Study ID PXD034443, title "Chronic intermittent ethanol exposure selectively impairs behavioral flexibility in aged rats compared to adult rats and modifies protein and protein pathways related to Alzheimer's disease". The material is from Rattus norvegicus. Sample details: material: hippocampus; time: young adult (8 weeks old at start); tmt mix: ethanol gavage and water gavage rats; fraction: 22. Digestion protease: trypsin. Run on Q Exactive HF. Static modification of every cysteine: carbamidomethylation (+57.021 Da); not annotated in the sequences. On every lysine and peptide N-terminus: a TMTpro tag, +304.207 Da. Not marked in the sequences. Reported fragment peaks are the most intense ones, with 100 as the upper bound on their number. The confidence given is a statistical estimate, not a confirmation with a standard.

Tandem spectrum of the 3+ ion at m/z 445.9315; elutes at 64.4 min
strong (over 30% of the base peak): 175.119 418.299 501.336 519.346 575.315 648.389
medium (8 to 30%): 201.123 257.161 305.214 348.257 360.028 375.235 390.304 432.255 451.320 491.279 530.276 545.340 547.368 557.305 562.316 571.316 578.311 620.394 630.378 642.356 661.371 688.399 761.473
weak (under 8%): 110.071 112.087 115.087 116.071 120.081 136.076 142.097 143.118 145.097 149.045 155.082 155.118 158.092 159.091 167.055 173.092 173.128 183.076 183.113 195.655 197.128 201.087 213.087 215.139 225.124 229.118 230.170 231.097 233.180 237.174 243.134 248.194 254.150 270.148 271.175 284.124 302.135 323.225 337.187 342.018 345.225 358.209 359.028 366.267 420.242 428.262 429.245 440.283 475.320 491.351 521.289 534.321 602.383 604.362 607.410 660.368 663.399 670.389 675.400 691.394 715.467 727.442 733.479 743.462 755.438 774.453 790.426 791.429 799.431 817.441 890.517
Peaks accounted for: 175.119 y1, 375.235 y3, 575.315 y5, 688.399 y6, 817.441 y7, 418.299 b1, 519.346 b2, 648.389 b3, 761.473 b4, 890.517 b5, 158.092 y1-17, 257.161 y2-17, 358.209 y3-17, 428.262 y4-18, 429.245 y4-17, 557.305 y5-18, 670.389 y6-18, 799.431 y7-18, 501.336 b2-18, 630.378 b3-18, 743.462 b4-18, 390.304 a1, 491.351 a2, 620.394 a3, 733.479 a4, 145.097 AT-28 internal, 155.082 AT-18 internal, 173.092 AT internal, 173.128 TV-28 internal, 183.076 EA-18 internal, 183.113 TV-18 internal, 201.087 EA internal, 201.123 TV internal, 213.087 TE-18 internal, 215.139 EL-28 internal, 225.124 EL-18 internal, 231.097 TE internal, 243.134 EL internal, 284.124 EAT-18 internal, 302.135 EAT internal, 112.087 R-17 immonium, 305.214 tag ion
Best match: LTELEATVR [0.99]
Mods: only the fixed ones; Elemental formula: C52[13C]7H103N13[15N]2O19; Mass error: -0.3 ppm; Share of listed intensity explained: 63%; Backbone bonds with an ion: 7 of 8; Protein match: Dynactin subunit 2 (Dctn2, Q6AYH5); Order not fixed by the main ion series: T7-V8